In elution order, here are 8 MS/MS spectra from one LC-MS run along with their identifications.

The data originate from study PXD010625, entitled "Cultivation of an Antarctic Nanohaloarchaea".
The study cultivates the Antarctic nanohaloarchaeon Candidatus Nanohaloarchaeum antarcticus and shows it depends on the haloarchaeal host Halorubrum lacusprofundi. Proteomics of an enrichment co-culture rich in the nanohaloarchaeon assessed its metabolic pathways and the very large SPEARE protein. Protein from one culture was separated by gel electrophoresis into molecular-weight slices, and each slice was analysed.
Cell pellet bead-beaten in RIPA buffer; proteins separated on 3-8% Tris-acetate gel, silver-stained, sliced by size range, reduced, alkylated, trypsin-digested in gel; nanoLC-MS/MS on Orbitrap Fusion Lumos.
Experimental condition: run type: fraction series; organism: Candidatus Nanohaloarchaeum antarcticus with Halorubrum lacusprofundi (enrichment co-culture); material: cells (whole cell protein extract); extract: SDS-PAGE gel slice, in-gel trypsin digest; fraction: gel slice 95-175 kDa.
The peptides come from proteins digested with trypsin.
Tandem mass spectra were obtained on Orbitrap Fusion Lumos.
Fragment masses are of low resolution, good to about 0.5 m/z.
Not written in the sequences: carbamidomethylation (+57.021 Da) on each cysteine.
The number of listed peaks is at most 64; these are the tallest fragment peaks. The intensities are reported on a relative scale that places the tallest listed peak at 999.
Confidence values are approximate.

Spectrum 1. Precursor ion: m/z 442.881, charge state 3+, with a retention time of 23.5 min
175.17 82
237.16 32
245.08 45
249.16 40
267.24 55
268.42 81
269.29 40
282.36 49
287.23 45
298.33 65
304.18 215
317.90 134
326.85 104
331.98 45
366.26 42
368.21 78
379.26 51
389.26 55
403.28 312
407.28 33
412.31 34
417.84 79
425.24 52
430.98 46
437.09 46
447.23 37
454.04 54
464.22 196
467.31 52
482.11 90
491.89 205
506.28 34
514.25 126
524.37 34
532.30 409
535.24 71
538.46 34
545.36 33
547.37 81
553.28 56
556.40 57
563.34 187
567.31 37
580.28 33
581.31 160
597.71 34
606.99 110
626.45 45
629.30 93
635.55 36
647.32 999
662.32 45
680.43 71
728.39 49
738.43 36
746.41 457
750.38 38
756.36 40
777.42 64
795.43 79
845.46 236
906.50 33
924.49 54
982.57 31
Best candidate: GGTEHVVDEVER (very strong)
Explained intensity: 69%
Backbone bonds with an ion: 10 of 11
Identified fragments:
175.17 82 y1
237.16 32 none
245.08 45 none
249.16 40 none
267.24 55 none
268.42 81 none
269.29 40 none
282.36 49 none
287.23 45 none
298.33 65 none
304.18 215 y2
317.90 134 none
326.85 104 none
331.98 45 none
366.26 42 none
368.21 78 none
379.26 51 none
389.26 55 none
403.28 312 y3
407.28 33 none
412.31 34 none
417.84 79 none
425.24 52 none
430.98 46 none
437.09 46 none
447.23 37 none
454.04 54 none
464.22 196 b5-H2O
467.31 52 none
482.11 90 b5
491.89 205 y8^2+
506.28 34 none
514.25 126 y4-H2O
524.37 34 none
532.30 409 y4
535.24 71 none
538.46 34 none
545.36 33 none
547.37 81 y9-H2O^2+
553.28 56 none
556.40 57 y9^2+
563.34 187 b6-H2O
567.31 37 none
580.28 33 none
581.31 160 b6
597.71 34 none
606.99 110 y10^2+
626.45 45 none
629.30 93 y5-H2O
635.55 36 none
647.32 999 y5
662.32 45 b7-H2O
680.43 71 b7
728.39 49 y6-H2O
738.43 36 none
746.41 457 y6
750.38 38 none
756.36 40 none
777.42 64 b8-H2O
795.43 79 b8
845.46 236 y7
906.50 33 none
924.49 54 b9
982.57 31 y8

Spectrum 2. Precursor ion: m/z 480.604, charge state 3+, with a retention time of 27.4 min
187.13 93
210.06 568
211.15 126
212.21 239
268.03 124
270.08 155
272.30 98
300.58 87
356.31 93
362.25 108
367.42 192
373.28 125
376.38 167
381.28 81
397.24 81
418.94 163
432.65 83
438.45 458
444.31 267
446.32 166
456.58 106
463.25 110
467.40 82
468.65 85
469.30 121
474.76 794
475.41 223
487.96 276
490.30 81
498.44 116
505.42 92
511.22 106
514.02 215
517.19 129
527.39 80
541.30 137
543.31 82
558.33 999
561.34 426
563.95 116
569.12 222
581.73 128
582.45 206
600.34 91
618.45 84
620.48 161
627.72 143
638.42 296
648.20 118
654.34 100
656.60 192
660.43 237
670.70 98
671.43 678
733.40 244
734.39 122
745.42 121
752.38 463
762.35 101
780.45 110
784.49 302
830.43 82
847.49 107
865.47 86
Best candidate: QGEVNKLINATPR (very strong)
Explained intensity: 32%
Backbone bonds with an ion: 8 of 12
Identified fragments:
187.13 93 none
210.06 568 none
211.15 126 none
212.21 239 none
268.03 124 none
270.08 155 none
272.30 98 y2
300.58 87 none
356.31 93 none
362.25 108 none
367.42 192 none
373.28 125 y3
376.38 167 none
381.28 81 none
397.24 81 b4-NH3
418.94 163 none
432.65 83 none
438.45 458 none
444.31 267 y4
446.32 166 none
456.58 106 none
463.25 110 none
467.40 82 none
468.65 85 none
469.30 121 none
474.76 794 parent-H2O^3+
475.41 223 none
487.96 276 none
490.30 81 none
498.44 116 none
505.42 92 none
511.22 106 b5-NH3
514.02 215 y9^2+
517.19 129 none
527.39 80 none
541.30 137 y5-NH3
543.31 82 none
558.33 999 y5
561.34 426 none
563.95 116 none
569.12 222 none
581.73 128 none
582.45 206 none
600.34 91 none
618.45 84 none
620.48 161 none
627.72 143 none
638.42 296 none
648.20 118 none
654.34 100 none
656.60 192 y12^2+
660.43 237 none
670.70 98 none
671.43 678 y6
733.40 244 none
734.39 122 none
745.42 121 none
752.38 463 none
762.35 101 none
780.45 110 none
784.49 302 y7
830.43 82 none
847.49 107 none
865.47 86 none

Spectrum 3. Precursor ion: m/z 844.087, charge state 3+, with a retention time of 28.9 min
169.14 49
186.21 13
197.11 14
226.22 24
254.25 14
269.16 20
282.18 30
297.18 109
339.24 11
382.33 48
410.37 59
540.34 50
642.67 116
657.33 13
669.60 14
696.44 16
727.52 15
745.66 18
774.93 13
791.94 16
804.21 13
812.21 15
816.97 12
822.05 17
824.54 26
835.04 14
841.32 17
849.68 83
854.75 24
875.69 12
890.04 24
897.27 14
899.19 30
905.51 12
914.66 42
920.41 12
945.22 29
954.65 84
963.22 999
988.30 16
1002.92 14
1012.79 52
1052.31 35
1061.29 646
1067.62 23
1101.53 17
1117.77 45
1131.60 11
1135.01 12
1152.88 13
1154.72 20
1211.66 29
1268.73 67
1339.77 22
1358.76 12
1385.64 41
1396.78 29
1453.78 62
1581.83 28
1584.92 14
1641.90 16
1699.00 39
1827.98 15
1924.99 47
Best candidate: GAPAIPVPEGGMGGAGGSGGEQRPPQAK (very strong)
Explained intensity: 79%
Backbone bonds with an ion: 19 of 27
Identified fragments:
169.14 49 none
186.21 13 none
197.11 14 none
226.22 24 b3
254.25 14 none
269.16 20 a4
282.18 30 none
297.18 109 b4
339.24 11 none
382.33 48 a5
410.37 59 b5
540.34 50 y5
642.67 116 y21^3+
657.33 13 none
669.60 14 none
696.44 16 y6
727.52 15 none
745.66 18 none
774.93 13 none
791.94 16 none
804.21 13 none
812.21 15 none
816.97 12 none
822.05 17 none
824.54 26 y7
835.04 14 none
841.32 17 none
849.68 83 y19^2+
854.75 24 none
875.69 12 none
890.04 24 none
897.27 14 none
899.19 30 none
905.51 12 none
914.66 42 y20^2+
920.41 12 none
945.22 29 none
954.65 84 none
963.22 999 y21^2+
988.30 16 none
1002.92 14 none
1012.79 52 y22^2+
1052.31 35 y23-H2O^2+
1061.29 646 y23^2+
1067.62 23 y10
1101.53 17 none
1117.77 45 y24^2+
1131.60 11 none
1135.01 12 none
1152.88 13 none
1154.72 20 y11
1211.66 29 y12
1268.73 67 y13
1339.77 22 y14
1358.76 12 none
1385.64 41 none
1396.78 29 y15
1453.78 62 y16
1581.83 28 none
1584.92 14 y17
1641.90 16 y18
1699.00 39 y19
1827.98 15 y20
1924.99 47 y21

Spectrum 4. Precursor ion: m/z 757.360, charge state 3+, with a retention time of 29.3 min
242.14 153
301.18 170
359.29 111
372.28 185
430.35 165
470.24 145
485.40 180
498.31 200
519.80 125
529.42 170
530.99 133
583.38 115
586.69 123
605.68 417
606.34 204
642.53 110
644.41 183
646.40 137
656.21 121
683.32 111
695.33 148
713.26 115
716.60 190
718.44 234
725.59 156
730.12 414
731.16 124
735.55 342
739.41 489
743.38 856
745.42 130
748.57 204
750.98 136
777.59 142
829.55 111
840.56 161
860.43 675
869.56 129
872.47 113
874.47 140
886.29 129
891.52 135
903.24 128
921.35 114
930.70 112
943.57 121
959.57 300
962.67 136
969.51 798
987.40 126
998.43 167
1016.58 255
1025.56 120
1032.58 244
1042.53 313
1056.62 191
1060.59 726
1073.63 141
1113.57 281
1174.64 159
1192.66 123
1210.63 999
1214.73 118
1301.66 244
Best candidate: GRDGPYVDVTPGSPEPGDDALR (very strong)
Explained intensity: 54%
Backbone bonds with an ion: 12 of 21
Identified fragments:
242.14 153 b5^2+
301.18 170 a3
359.29 111 y3
372.28 185 y7^2+
430.35 165 none
470.24 145 none
485.40 180 y9^2+
498.31 200 none
519.80 125 none
529.42 170 none
530.99 133 b10^2+
583.38 115 none
586.69 123 none
605.68 417 y12^2+
606.34 204 none
642.53 110 b13-H2O^2+
644.41 183 none
646.40 137 y6
656.21 121 y13^2+
683.32 111 none
695.33 148 none
713.26 115 none
716.60 190 none
718.44 234 none
725.59 156 none
730.12 414 none
731.16 124 none
735.55 342 none
739.41 489 none
743.38 856 y7
745.42 130 b7
748.57 204 none
750.98 136 none
777.59 142 none
829.55 111 none
840.56 161 none
860.43 675 b8
869.56 129 none
872.47 113 y8
874.47 140 none
886.29 129 none
891.52 135 none
903.24 128 none
921.35 114 none
930.70 112 none
943.57 121 none
959.57 300 b9
962.67 136 y19-H2O^2+
969.51 798 y9
987.40 126 none
998.43 167 none
1016.58 255 none
1025.56 120 none
1032.58 244 a10
1042.53 313 b10-H2O
1056.62 191 y10
1060.59 726 b10
1073.63 141 none
1113.57 281 y11
1174.64 159 none
1192.66 123 none
1210.63 999 y12
1214.73 118 b12
1301.66 244 b13

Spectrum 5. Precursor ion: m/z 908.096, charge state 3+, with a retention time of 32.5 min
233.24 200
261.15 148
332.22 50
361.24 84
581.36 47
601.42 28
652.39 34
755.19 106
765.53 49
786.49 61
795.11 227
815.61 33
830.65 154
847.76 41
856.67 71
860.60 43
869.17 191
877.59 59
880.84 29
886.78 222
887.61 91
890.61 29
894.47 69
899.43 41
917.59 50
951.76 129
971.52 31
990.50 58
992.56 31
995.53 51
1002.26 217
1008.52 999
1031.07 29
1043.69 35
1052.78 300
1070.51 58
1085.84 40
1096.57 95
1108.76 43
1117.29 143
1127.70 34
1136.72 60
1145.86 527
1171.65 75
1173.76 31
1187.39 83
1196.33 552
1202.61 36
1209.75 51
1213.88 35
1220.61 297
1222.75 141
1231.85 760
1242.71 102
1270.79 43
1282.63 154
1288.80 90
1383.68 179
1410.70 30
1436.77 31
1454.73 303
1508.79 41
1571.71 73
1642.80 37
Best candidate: FLATGETTELAPRDPDPNGSYEWR (very strong)
Explained intensity: 68%
Backbone bonds with an ion: 12 of 23
Identified fragments:
233.24 200 a2
261.15 148 b2
332.22 50 b3
361.24 84 y2
581.36 47 none
601.42 28 b6-H2O
652.39 34 none
755.19 106 none
765.53 49 none
786.49 61 none
795.11 227 y13^2+
815.61 33 none
830.65 154 y14^2+
847.76 41 none
856.67 71 none
860.60 43 none
869.17 191 none
877.59 59 none
880.84 29 none
886.78 222 y15^2+
887.61 91 none
890.61 29 none
894.47 69 y7-NH3
899.43 41 none
917.59 50 none
951.76 129 y16^2+
971.52 31 none
990.50 58 y8-H2O
992.56 31 none
995.53 51 none
1002.26 217 y17^2+
1008.52 999 y8
1031.07 29 none
1043.69 35 y18-H2O^2+
1052.78 300 y18^2+
1070.51 58 none
1085.84 40 none
1096.57 95 none
1108.76 43 none
1117.29 143 y19^2+ or b21^2+
1127.70 34 none
1136.72 60 y20-H2O^2+
1145.86 527 y20^2+
1171.65 75 none
1173.76 31 none
1187.39 83 none
1196.33 552 y21^2+
1202.61 36 y10-H2O
1209.75 51 none
1213.88 35 none
1220.61 297 y10
1222.75 141 y22-H2O^2+
1231.85 760 y22^2+
1242.71 102 none
1270.79 43 none
1282.63 154 none
1288.80 90 none
1383.68 179 none
1410.70 30 none
1436.77 31 none
1454.73 303 none
1508.79 41 none
1571.71 73 y13-NH3
1642.80 37 y14-NH3

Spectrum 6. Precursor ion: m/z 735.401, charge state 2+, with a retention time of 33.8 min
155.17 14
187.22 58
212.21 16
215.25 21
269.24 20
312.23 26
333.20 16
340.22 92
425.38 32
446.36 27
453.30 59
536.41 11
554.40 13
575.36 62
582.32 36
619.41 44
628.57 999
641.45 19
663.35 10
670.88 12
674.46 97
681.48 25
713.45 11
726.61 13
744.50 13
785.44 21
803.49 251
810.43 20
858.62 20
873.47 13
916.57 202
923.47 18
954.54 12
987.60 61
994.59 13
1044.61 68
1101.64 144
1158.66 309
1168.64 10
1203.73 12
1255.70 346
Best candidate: TLPGGGAIEVELASR (very strong)
Explained intensity: 84%
Backbone bonds with an ion: 11 of 14
Identified fragments:
155.17 14 none
187.22 58 a2
212.21 16 none
215.25 21 b2
269.24 20 none
312.23 26 b3
333.20 16 y3
340.22 92 none
425.38 32 none
446.36 27 y4
453.30 59 none
536.41 11 none
554.40 13 none
575.36 62 y5
582.32 36 none
619.41 44 y13-H2O^2+
628.57 999 y13^2+
641.45 19 none
663.35 10 none
670.88 12 none
674.46 97 y6
681.48 25 none
713.45 11 none
726.61 13 none
744.50 13 none
785.44 21 y7-H2O
803.49 251 y7
810.43 20 none
858.62 20 none
873.47 13 none
916.57 202 y8
923.47 18 none
954.54 12 none
987.60 61 y9
994.59 13 none
1044.61 68 y10
1101.64 144 y11
1158.66 309 y12
1168.64 10 none
1203.73 12 none
1255.70 346 y13

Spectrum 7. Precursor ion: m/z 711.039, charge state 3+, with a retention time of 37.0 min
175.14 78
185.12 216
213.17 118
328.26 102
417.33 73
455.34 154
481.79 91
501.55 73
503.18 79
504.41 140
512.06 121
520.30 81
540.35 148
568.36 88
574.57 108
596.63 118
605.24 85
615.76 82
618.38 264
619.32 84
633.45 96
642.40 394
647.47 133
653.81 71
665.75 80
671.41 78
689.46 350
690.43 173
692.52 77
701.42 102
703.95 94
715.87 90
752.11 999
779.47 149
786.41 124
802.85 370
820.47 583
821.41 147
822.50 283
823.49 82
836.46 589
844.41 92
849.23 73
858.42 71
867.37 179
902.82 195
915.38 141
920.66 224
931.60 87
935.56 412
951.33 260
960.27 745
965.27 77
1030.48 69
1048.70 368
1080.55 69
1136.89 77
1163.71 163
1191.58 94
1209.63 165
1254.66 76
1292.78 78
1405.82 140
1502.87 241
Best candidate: LVDAETPIEDLVGHPADALR (very strong)
Explained intensity: 53%
Backbone bonds with an ion: 14 of 19
Identified fragments:
175.14 78 y1
185.12 216 a2
213.17 118 b2
328.26 102 b3
417.33 73 none
455.34 154 none
481.79 91 none
501.55 73 none
503.18 79 none
504.41 140 none
512.06 121 none
520.30 81 none
540.35 148 none
568.36 88 none
574.57 108 none
596.63 118 none
605.24 85 none
615.76 82 none
618.38 264 none
619.32 84 none
633.45 96 none
642.40 394 y6
647.47 133 none
653.81 71 none
665.75 80 none
671.41 78 none
689.46 350 none
690.43 173 none
692.52 77 none
701.42 102 none
703.95 94 none
715.87 90 none
752.11 999 y14^2+
779.47 149 y7
786.41 124 none
802.85 370 y15^2+
820.47 583 b16-H2O^2+
821.41 147 none
822.50 283 none
823.49 82 none
836.46 589 y8
844.41 92 none
849.23 73 none
858.42 71 none
867.37 179 y16^2+
902.82 195 y17^2+
915.38 141 none
920.66 224 none
931.60 87 none
935.56 412 y9
951.33 260 none
960.27 745 y18^2+
965.27 77 none
1030.48 69 none
1048.70 368 y10
1080.55 69 none
1136.89 77 none
1163.71 163 y11
1191.58 94 none
1209.63 165 none
1254.66 76 none
1292.78 78 y12
1405.82 140 y13
1502.87 241 y14

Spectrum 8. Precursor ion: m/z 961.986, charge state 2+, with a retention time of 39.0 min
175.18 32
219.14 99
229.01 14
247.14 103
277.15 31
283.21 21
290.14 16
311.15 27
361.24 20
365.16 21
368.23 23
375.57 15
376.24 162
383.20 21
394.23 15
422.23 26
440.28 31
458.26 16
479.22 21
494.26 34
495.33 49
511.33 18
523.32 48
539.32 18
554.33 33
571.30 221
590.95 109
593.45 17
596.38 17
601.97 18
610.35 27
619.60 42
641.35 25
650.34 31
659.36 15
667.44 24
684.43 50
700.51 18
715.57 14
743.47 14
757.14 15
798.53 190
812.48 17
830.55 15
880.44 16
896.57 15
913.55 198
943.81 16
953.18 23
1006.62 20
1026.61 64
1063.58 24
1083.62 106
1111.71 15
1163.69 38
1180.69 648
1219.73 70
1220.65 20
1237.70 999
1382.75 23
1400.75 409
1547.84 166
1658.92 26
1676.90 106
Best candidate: FVEFYGPGLDNLPLADR (very strong)
Explained intensity: 85%
Backbone bonds with an ion: 13 of 16
Identified fragments:
175.18 32 y1
219.14 99 a2
229.01 14 none
247.14 103 b2
277.15 31 none
283.21 21 none
290.14 16 none
311.15 27 none
361.24 20 y3
365.16 21 none
368.23 23 none
375.57 15 none
376.24 162 b3
383.20 21 none
394.23 15 none
422.23 26 none
440.28 31 none
458.26 16 none
479.22 21 none
494.26 34 none
495.33 49 a4
511.33 18 none
523.32 48 b4
539.32 18 none
554.33 33 y5-NH3
571.30 221 y5
590.95 109 y11^2+
593.45 17 none
596.38 17 none
601.97 18 none
610.35 27 y12-H2O^2+
619.60 42 y12^2+
641.35 25 none
650.34 31 none
659.36 15 none
667.44 24 y6-NH3
684.43 50 y6
700.51 18 none
715.57 14 none
743.47 14 none
757.14 15 none
798.53 190 y7
812.48 17 none
830.55 15 none
880.44 16 none
896.57 15 none
913.55 198 y8
943.81 16 none
953.18 23 parent-H2O^2+
1006.62 20 none
1026.61 64 y9
1063.58 24 none
1083.62 106 y10
1111.71 15 none
1163.69 38 y11-NH3
1180.69 648 y11
1219.73 70 y12-H2O
1220.65 20 none
1237.70 999 y12
1382.75 23 y13-H2O
1400.75 409 y13
1547.84 166 y14
1658.92 26 y15-H2O
1676.90 106 y15